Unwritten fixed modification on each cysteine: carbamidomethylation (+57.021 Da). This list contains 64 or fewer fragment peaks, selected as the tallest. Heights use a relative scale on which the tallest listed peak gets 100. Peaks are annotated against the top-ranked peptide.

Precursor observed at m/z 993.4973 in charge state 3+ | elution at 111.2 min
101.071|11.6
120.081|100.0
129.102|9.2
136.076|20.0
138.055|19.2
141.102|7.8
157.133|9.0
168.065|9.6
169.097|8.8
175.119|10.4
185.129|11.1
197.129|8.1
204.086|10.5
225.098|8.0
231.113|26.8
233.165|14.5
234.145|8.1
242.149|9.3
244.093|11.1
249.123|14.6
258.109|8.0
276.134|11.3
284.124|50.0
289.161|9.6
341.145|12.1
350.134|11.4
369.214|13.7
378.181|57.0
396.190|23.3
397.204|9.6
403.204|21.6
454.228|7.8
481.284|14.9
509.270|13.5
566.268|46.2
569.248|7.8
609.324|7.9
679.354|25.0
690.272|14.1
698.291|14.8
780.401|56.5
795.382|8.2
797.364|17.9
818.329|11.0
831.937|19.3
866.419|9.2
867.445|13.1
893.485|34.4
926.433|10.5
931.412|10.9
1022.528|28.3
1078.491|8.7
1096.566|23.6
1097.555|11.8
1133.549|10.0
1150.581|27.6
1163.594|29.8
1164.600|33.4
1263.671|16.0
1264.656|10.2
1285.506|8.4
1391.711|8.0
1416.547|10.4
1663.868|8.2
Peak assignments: y1 +R 175.119, y2 +N 289.161, y3 +N 403.204, y4 +Y 566.268, y5 +L 679.354, y6 +T 780.401, y7 +I 893.485, y8 +E 1022.528, y9 +Q 1150.581, y10 +L 1263.671, y11 +Q 1391.711, b2 +FT 249.123, b3 +F 396.190, b4 +I 509.270, y9-NH3 1133.549, b2-H2O 231.113, b3-H2O 378.181, a4 481.284, int. QL 242.149, int. DQ 244.093, int. QE 258.109, int. FQ 276.134, int. PDQ 341.145, int. SFD 350.134, int. IPDQ 454.228, int. PDQSFD 690.272, imm. Q 101.071, imm. F 120.081, imm. Y 136.076
Candidate: FTFIPDQSFDQLFQLQEITLYNNR at M+1, 90%
Modifications: none; Calculated monoisotopic mass: 2976.4658 Da; Measured neutral mass: 2977.470 Da (M+1 peak); Order not fixed by the main ion series: F1-T2, P5-F13

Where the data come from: The sample derives from Homo sapiens. The sample: material: cerebrospinal fluid; method: label-free nanoLC-MS/MS, Q Exactive DDA Top12. Spectra were acquired by HCD fragmentation.